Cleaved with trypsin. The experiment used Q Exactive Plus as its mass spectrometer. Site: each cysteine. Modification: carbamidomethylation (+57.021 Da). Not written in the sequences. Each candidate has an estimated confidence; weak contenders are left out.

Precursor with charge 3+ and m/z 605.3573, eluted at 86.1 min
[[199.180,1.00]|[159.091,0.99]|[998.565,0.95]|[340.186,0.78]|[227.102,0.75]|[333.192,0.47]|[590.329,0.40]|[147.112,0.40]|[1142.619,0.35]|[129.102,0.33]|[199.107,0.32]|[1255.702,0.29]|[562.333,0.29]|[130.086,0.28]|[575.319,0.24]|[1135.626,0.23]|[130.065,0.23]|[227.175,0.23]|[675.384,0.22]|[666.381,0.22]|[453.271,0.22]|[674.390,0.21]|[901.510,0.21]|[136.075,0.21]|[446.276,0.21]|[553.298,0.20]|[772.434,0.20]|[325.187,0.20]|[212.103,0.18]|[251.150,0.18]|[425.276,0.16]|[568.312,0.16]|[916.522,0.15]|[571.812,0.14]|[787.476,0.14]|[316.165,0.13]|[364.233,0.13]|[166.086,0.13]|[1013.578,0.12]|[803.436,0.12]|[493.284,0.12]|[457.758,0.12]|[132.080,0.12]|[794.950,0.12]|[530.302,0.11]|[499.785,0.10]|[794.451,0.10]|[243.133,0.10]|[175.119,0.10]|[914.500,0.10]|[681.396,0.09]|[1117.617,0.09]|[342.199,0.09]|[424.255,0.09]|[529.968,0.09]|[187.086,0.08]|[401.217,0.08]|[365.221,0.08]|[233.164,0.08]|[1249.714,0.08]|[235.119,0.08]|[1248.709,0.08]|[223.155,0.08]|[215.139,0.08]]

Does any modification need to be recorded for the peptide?
No modification to report.

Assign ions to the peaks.
147.112 = y1 | 333.192 = y2 | 446.276 = y3 | 575.319 = y4 | 674.390 = y5 | 787.476 = y6 | 901.510 = y7 | 998.565 = y8 | 499.785 = y8 2+ | 1135.626 = y9 | 568.312 = y9 2+ | 1248.709 = y10 | 681.396 = y11 2+ | 794.451 = y13 2+ | 529.968 = y13 3+ | 227.175 = b2 | 453.271 = b4 | 129.102 = y1-H2O | 130.086 = y1-NH3 | 316.165 = y2-NH3 | 1117.617 = y9-H2O | 562.333 = b10-NH3 2+ | 199.180 = a2 | 425.276 = a4 | 199.107 = internal PE-CO | 212.103 = internal PN | 215.139 = internal EI-CO | 223.155 = internal IH-CO | 227.102 = internal PE | 235.119 = internal HP | 243.133 = internal EI | 251.150 = internal IH | 325.187 = internal PNL | 340.186 = internal LPE | 342.199 = internal LVE | 364.233 = internal IIH | 424.255 = internal PNLV | 553.298 = internal PNLVE | 590.329 = internal PEIIH | 666.381 = internal PNLVEL | 159.091 = Imm-W | 530.302 = y13 3+ iso1 | 794.950 = y13 2+ iso1 | 1249.714 = y10 iso1

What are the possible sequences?
ILPEIIHPNLVELWK 99%